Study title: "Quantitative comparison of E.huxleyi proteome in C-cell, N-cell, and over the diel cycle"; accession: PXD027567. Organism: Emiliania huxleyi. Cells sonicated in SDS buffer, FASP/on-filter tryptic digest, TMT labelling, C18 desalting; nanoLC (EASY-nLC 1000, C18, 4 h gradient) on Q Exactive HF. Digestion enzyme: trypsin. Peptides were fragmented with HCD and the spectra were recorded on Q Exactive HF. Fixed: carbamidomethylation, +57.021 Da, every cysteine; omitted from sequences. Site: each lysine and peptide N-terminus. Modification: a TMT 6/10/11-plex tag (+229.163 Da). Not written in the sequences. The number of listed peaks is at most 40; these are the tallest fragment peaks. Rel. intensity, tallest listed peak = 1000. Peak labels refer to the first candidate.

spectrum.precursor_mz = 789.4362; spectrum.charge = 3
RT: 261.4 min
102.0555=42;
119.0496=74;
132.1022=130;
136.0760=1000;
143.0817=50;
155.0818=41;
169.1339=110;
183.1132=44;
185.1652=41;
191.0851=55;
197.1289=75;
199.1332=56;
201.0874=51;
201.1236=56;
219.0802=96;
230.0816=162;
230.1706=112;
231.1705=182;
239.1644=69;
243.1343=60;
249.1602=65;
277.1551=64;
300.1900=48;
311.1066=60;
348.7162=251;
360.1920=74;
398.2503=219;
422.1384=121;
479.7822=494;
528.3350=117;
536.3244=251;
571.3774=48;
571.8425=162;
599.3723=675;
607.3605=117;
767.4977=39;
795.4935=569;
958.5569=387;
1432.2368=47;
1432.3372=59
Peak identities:
132.1022: y1 +L
231.1705: y2 +V
528.3350: b4
599.3723: b5 +A
795.4935: b7 +PV
958.5569: b8 +Y
571.3774: a5
767.4977: a7
143.0817: internal-AA
169.1339: internal-PV-CO
191.0851: internal-M(ox)A-CO
197.1289: internal-PV
201.0874: internal-AE
219.0802: internal-M(ox)A
243.1343: internal-LE
249.1602: internal-YL-CO
277.1551: internal-YL
311.1066: internal-YM(ox)
360.1920: internal-PVY
102.0555: immonium E
136.0760: immonium Y
230.1706: cleaved tag
Best hit: IGAGAPVYLAAVLEYM(ox)AAEVL
Estimated probability: 90%
Chemical formula: C107[13C]4H177N22[15N]O31S
Calculated mass: 2365.2806 Da
Error: +2.6 ppm
Intensity explained: 64%
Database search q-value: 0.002
Precursor neutral mass: 2365.287 Da
Specificity: one end was not made by the enzyme